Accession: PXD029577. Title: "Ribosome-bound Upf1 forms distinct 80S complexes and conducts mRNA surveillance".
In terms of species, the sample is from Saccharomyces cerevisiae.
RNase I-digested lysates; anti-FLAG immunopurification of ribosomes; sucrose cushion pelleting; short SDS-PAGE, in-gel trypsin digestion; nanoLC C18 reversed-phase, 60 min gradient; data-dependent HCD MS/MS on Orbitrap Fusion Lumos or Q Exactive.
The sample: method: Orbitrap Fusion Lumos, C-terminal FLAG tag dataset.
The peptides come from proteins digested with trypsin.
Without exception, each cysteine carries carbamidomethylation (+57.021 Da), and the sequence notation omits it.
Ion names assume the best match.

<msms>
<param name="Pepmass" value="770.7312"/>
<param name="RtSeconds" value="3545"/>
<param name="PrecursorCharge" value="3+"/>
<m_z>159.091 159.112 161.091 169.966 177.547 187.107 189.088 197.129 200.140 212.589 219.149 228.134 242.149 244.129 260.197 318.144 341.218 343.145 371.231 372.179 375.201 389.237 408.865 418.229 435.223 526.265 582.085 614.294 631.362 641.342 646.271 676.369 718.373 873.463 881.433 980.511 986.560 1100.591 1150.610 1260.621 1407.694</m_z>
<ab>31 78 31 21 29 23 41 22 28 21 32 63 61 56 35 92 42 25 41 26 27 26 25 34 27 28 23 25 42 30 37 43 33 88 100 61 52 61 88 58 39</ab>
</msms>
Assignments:
* 260.197 = y2 +IK
* 389.237 = y3 +E
* 631.362 = y5 +LE
* 873.463 = y7 +QN
* 986.560 = y8 +L
* 1100.591 = y9 +N
* 1260.621 = y10 +C
* 1407.694 = y11 +F
* 189.088 = b2 +TS
* 435.223 = b4 +FV
* 676.369 = b7 +GAL
* 371.231 = y3-H2O
* 318.144 = b3-H2O
* 161.091 = a2
* 228.134 = internal VGA
* 242.149 = internal GAL
* 341.218 = internal LVQ
* 372.179 = internal LEE
* 375.201 = internal VQF
Matches:
#1 TSFVGALVQFCNLQNLEEIK | very high, 99%
Formula: C103H164N26O32S
Mass error: -0.3 ppm
Intensity explained: 51%
Cleavages seen: 11 of 19
Protein: ADP-ribosylation factor guanine nucleotide-exchange factor SEC7 (SEC7, P11075)
Neutral mass: 2309.172 Da
Residues the ladder does not order: T1-S2, F3-V4, G5-L7, V8-Q9, Q14-N15, L16-E17, I19-K20